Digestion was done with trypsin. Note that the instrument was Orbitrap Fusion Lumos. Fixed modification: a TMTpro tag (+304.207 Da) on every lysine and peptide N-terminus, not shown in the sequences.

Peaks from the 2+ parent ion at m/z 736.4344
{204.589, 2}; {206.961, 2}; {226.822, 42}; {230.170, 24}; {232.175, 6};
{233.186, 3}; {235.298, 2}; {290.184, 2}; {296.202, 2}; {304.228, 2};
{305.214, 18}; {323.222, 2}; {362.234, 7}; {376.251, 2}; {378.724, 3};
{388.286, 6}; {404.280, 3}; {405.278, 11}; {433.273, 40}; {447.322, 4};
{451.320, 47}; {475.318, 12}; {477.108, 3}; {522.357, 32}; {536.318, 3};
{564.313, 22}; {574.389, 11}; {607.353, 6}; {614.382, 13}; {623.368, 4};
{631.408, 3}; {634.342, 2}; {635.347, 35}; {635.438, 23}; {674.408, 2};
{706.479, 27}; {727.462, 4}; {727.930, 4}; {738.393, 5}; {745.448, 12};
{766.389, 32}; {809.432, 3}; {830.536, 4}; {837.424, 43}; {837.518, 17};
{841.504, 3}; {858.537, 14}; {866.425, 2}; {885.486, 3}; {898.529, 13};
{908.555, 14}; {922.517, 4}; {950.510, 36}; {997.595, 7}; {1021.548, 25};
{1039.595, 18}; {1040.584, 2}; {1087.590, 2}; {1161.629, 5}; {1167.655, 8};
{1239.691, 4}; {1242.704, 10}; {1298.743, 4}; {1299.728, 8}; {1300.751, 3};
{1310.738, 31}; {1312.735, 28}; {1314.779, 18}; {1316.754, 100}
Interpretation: QMAMALAK
Probability: 99%
Modifications: only the fixed ones
Elemental formula: C52[13C]14H116N12[15N]4O16S2
Calculated mass: 1470.8548 Da
Explained intensity: 50%
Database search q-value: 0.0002
Precursor neutral mass: 1470.854 Da
Fragment annotation:
- 305.214: cleaved tag
- 405.278: a1+
- 433.273: b1+
- 451.320: y1+
- 522.357: y2+
- 536.318: a2+
- 564.313: b2+
- 607.353: a3+
- 635.347: b3+
- 635.438: y3+
- 706.479: y4+
- 738.393: a4+
- 766.389: b4+
- 809.432: a5+
- 837.424: b5+
- 837.518: y5+
- 908.555: y6+
- 922.517: a6+
- 950.510: b6+
- 1021.548: b7+
- 1039.595: y7+
Likely interfering peptide: GIVGNIYK [z=2] - b2+ 475.318, b3+ 574.389, y2+ 614.382, b4+ 631.408, y3+ 727.462, b5+ 745.448, y4+ 841.504, b6+ 858.537, y5+ 898.529, y6+ 997.595